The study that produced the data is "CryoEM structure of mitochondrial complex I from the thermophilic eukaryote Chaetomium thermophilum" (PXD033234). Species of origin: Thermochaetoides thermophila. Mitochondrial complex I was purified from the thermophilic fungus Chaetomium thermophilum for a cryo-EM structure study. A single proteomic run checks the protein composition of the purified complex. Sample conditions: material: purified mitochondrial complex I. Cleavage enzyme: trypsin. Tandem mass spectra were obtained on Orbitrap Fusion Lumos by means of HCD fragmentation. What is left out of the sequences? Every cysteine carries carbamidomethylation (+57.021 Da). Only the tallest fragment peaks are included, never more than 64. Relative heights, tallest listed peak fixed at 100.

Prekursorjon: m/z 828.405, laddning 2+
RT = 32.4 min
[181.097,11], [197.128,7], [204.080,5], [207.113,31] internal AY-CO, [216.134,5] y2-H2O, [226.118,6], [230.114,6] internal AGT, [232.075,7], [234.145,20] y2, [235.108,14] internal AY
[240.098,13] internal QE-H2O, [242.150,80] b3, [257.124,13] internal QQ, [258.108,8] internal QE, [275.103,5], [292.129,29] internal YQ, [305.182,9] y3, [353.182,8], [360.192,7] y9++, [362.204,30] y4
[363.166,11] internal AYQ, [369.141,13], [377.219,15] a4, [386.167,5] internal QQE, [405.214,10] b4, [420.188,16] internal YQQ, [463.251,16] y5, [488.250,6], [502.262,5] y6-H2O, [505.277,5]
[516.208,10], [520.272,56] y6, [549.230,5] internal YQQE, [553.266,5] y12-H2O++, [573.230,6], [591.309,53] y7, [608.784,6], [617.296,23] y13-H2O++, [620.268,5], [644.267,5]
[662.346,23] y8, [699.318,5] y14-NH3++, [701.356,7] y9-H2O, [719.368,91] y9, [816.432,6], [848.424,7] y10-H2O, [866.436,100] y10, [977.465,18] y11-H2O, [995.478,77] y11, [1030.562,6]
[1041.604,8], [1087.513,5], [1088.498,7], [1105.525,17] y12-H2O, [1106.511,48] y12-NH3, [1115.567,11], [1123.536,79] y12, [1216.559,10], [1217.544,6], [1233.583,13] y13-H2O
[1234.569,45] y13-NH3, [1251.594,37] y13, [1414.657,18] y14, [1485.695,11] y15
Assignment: GIAYQQEFGAAGTGASK, probability 99%
Modified residues: none; Bonds covered: 14 of 16; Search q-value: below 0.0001; From protein: 1,3-beta-glucanosyltransferase (CTHT_0068680, G0SH48); Protein's organism: Chaetomium thermophilum; Observed mass: 1654.795 Da; Order taken from the database: G1-I2, S16-K17